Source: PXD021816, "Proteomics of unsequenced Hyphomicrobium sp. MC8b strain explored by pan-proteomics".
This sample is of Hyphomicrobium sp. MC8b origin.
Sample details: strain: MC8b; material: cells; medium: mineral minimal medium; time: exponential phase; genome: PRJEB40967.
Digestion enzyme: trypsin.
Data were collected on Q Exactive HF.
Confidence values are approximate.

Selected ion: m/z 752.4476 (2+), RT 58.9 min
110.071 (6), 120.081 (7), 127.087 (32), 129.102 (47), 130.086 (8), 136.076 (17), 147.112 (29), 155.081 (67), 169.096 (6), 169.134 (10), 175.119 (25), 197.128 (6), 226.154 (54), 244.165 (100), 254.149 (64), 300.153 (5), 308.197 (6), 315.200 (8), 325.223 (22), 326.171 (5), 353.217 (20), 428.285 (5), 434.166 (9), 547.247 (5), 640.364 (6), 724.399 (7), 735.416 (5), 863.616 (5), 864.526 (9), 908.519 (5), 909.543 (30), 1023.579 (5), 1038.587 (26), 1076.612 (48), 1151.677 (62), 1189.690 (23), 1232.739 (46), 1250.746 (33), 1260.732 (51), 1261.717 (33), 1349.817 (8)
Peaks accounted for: [(147.112, "y1 +K"), (244.165, "y2 +P"), (315.200, "y3 +A"), (428.285, "y4 +L"), (640.364, "y6 +PD"), (909.543, "y8 +LR"), (1038.587, "y9 +E"), (1151.677, "y10 +I"), (1250.746, "y11 +V"), (1349.817, "y12 +V"), (155.081, "b2 +GP"), (254.149, "b3 +V"), (353.217, "b4 +V"), (864.526, "b8"), (1076.612, "b10 +PD"), (1189.690, "b11 +L"), (1260.732, "b12 +A"), (129.102, "y1-18"), (130.086, "y1-17"), (1232.739, "y11-18"), (127.087, "a2"), (226.154, "a3"), (325.223, "a4"), (169.096, "int(AP)"), (169.134, "int(PV-28)"), (197.128, "int(PV)"), (300.153, "int(DLA)"), (326.171, "int(PDL)")]
Proposed sequence: GPVVIELRPDLAPK
Match confidence: 99%
Modifications: none | Molecular formula: C69H118N18O19 | Mass error: -0.9 ppm | Share of listed intensity explained: 86% | Bond coverage: 10 of 13 | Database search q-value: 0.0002